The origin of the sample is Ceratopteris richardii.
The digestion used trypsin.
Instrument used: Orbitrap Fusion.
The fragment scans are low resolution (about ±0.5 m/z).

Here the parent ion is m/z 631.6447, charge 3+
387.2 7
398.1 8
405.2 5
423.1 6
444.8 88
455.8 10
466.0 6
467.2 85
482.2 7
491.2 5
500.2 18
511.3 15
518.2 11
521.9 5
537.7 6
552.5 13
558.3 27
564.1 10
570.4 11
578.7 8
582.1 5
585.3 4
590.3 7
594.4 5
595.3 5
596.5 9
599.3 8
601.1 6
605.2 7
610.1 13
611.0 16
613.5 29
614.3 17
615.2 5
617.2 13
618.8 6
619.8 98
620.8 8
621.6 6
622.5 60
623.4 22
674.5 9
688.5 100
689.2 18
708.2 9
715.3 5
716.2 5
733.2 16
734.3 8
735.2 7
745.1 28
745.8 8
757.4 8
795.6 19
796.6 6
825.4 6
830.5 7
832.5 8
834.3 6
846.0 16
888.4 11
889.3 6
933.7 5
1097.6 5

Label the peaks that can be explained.
552.5 y10^2 | 610.1 y11^2 +D | 688.5 y13^2 +VG | 745.1 y14^2 +I | 846.0 y16^2 +TT | 405.2 b4 | 518.2 b5 +I | 617.2 b6 +V | 467.2 b10^2 | 500.2 b5-H2O | 599.3 b6-H2O | 795.6 y15^2 or b16^2

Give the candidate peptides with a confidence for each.
DSTTIVGDGSTQEEVAKR (very high, 99%)